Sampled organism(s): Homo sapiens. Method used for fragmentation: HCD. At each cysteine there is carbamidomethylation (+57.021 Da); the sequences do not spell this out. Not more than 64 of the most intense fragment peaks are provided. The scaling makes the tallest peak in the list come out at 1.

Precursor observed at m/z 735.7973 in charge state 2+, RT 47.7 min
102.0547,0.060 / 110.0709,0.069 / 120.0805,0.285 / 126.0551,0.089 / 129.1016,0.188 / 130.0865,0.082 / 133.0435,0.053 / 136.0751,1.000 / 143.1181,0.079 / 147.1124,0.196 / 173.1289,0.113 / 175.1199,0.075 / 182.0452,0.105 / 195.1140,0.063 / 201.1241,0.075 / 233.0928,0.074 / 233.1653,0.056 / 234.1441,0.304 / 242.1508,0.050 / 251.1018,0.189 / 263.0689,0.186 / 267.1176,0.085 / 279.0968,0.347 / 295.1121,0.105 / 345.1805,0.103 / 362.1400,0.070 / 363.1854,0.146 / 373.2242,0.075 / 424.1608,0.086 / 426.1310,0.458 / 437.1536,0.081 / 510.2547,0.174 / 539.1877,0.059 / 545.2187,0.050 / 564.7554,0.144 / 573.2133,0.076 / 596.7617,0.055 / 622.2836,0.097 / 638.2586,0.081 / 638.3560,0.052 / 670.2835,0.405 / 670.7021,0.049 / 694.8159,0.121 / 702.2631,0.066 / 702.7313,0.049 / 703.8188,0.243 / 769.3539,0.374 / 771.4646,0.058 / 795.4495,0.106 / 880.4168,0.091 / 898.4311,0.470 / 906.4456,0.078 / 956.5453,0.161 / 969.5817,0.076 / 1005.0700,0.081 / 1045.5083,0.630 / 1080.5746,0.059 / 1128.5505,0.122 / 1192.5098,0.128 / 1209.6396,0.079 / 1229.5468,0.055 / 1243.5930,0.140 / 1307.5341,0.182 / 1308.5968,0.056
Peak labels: y1 +K at 147.11 | y2 +S at 234.14 | y3 +E at 363.19 | y4 +F at 510.25 | y5 +C at 670.28 | y6 +V at 769.35 | y9 +M[Oxidation]FE at 1192.51 | y10 +D at 1307.53 | b2 +YD at 279.10 | b3 +M[Oxidation] at 426.13 | y1-H2O at 129.10 | y1-NH3 at 130.09 | y3-H2O at 345.18 | a2 at 251.10 | int DM[Oxidation] at 263.07 | int M[Oxidation]F-CO at 267.12 | int M[Oxidation]F at 295.11 | imm E at 102.05 | imm F at 120.08 | imm C(cam) at 133.04 | imm Y at 136.08
Candidate sequences:
#1 YDM[Oxidation]FEVCFESK (99%)
Formula: C65H91N13O22S2 | Monoisotopic mass: 1469.5843 Da | Error: -2.9 ppm | Share of listed intensity explained: 53% | Cleavages seen: 9 of 10 | Taxon: Homo sapiens | Neutral mass: 1469.580 Da | Order not shown by the fragments: F4-E5